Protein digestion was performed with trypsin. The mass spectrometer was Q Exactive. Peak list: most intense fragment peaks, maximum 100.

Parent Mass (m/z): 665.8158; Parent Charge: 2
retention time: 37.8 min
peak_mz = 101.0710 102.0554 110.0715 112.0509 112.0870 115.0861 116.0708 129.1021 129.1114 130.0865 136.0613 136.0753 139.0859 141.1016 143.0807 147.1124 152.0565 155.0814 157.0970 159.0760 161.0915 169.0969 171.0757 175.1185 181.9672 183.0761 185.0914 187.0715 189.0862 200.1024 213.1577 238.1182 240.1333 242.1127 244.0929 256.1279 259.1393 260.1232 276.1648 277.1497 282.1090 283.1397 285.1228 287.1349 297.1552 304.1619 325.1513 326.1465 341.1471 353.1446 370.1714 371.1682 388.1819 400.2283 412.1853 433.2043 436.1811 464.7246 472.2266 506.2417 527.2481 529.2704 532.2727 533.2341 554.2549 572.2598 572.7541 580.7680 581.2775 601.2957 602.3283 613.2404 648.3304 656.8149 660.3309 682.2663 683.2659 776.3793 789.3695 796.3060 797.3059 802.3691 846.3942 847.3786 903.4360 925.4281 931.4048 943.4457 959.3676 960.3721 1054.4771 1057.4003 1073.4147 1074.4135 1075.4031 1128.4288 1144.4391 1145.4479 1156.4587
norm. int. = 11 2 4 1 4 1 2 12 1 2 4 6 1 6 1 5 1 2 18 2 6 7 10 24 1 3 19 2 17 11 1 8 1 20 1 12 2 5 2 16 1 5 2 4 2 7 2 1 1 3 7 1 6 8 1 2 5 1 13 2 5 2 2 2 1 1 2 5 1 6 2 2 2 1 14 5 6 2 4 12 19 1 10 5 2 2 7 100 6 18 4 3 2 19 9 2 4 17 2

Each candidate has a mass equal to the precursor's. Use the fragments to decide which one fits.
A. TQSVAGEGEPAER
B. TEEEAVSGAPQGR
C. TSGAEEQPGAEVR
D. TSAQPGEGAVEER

(D)
Matched b and y ions per candidate: 3 for A, 1 for B, 2 for C and 12 for D.

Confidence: secure, 99%
What each peak is: 175.1185 is y1 +R | 304.1619 is y2 +E | 433.2043 is y3 +E | 532.2727 is y4 +V | 660.3309 is y6 +GA | 789.3695 is y7 +E | 846.3942 is y8 +G | 943.4457 is y9 +P | 472.2266 is y9++ | 189.0862 is b2 +TS | 260.1232 is b3 +A | 388.1819 is b4 +Q | 287.1349 is y2-NH3 | 925.4281 is y9-H2O | 1054.4771 is y10-NH3 | 527.2481 is y10-H2O++ | 171.0757 is b2-H2O | 242.1127 is b3-H2O | 370.1714 is b4-H2O | 161.0915 is a2 | 656.8149 is precursor-H2O++ | 155.0814 is int. PG | 159.0760 is int. SA | 187.0715 is int. GE | 200.1024 is int. AQ | 244.0929 is int. GEG | 283.1397 is int. QPG | 297.1552 is int. AQP | 341.1471 is int. PGEG | 412.1853 is int. QPGE | 101.0710 is imm Q | 102.0554 is imm E | 112.0870 is imm R-NH3